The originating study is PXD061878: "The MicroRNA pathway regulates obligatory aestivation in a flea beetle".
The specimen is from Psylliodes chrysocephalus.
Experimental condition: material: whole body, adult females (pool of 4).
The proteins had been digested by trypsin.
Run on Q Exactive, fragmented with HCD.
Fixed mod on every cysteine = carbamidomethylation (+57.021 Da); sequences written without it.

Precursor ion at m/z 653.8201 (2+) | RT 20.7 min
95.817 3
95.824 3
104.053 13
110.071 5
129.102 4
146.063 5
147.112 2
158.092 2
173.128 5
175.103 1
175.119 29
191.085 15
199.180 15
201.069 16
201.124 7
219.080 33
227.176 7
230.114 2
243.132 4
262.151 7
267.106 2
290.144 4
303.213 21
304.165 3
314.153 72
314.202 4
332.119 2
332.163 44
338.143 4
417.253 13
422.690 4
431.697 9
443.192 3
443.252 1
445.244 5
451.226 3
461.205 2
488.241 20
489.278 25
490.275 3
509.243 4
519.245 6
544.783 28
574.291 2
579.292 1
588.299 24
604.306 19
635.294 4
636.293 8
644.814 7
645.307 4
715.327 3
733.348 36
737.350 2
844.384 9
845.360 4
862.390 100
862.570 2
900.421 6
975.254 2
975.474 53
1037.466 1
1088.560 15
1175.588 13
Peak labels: y1 (175.119), y2 (303.213), y4 (489.278), y5 (604.306), y6 (733.348), y7 (862.390), y7^2 (431.697), y8 (975.474), y8^2 (488.241), y9 (1088.560), y9^2 (544.783), y10 (1175.588), y10^2 (588.299), b2 (219.080), b3 (332.163), b4 (445.244), b5 (574.291), y1-NH3 (158.092), y7-H2O (844.384), y7-NH3 (845.360), y7-H2O^2 (422.690), y10-H2O^2 (579.292), b2-H2O (201.069), b3-H2O (314.153), a2 (191.085), a3 (304.165), a4 (417.253), parent-H2O^2 (644.814), parent-NH3^2 (645.307), SL-CO internal (173.128), LI-CO internal (199.180), SL internal (201.124), LI internal (227.176), IE internal (243.132), SLIE internal (443.252), imm(M) (104.053)
Top candidate: MSLIEEDGEKR 99%
Modifications: none; Molecular formula: C53H91N15O21S; Theoretical neutral mass: 1305.6235 Da; Matched intensity: 88%; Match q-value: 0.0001; Taxon: Psylliodes chrysocephalus; Residues the ladder does not order: G8-E9